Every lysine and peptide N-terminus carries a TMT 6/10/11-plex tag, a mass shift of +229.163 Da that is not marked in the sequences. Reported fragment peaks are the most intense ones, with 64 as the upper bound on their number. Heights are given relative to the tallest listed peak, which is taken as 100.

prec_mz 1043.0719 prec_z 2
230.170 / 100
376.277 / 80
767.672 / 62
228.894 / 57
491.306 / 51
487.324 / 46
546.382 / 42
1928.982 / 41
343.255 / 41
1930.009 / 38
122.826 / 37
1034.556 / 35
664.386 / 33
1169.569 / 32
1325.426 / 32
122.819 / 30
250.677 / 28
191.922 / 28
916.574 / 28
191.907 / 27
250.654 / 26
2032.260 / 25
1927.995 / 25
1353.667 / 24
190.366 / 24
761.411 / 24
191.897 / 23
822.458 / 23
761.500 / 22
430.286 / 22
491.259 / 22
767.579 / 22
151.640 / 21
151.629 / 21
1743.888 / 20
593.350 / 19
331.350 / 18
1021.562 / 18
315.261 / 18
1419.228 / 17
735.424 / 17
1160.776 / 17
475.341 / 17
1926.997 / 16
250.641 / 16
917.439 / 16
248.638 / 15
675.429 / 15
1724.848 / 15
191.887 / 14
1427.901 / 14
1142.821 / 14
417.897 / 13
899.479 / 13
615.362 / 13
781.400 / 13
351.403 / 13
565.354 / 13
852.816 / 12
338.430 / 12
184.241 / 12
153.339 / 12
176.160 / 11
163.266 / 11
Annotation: y1 at 376.277; y2 at 475.341; y3 at 546.382; y4 at 675.429; y6 at 916.574; b1 at 343.255; b2 at 430.286; b3 at 593.350; b4 at 664.386; b5 at 735.424; b6 at 822.458; b9 at 1169.569; a1 at 315.261; a3 at 565.354; precursor-17^2 at 1034.556; intact tag at 230.170
Proposed sequence: ISYAASMTDLQEAVK
How sure: confident, 99%
Mods: only the fixed ones
Intensity explained: 33%
Bond coverage: 11 of 14
Measured neutral mass: 2084.129 Da
Order taken from the database: M7-D9, L10-Q11

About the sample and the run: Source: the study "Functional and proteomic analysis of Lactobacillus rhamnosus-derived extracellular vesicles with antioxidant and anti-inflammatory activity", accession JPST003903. Taxon: Lacticaseibacillus rhamnosus. Peptides were generated by digestion with trypsin. The data were collected using HCD fragmentation.